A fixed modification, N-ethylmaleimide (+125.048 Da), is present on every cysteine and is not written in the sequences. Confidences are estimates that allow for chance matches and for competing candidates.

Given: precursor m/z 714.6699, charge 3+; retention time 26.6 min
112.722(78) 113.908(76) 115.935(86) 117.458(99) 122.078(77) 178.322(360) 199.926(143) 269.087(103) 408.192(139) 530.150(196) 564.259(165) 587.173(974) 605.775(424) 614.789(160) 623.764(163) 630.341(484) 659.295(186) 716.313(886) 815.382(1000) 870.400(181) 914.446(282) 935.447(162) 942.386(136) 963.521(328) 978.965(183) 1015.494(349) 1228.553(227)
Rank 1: ANSTRPNEQETVVGSMHER
Reliability: fairly high
Modifications: none
Elemental formula: C85H140N30O33S
Calculated monoisotopic mass: 2140.9920 Da
Precursor mass error: -1.9 ppm
Matched intensity: 57%
Bond coverage: 8 of 18
Observed mass: 2140.988 Da
Assignments:
y7: 815.38
y6: 716.31
b11-18^2+: 605.78
y9: 1015.49
y8: 914.45
b11: 1228.55
y5: 659.30
y17^2+: 978.97
b8: 870.40
b10^2+: 564.26
y16^2+: 935.45
b11^2+: 614.79
y7^2+: 408.19

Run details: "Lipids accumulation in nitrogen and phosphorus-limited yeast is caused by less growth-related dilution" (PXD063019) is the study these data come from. Organisms in this study: Yarrowia lipolytica and Rhodotorula toruloides. Digestion enzyme: trypsin. Fragmented by HCD.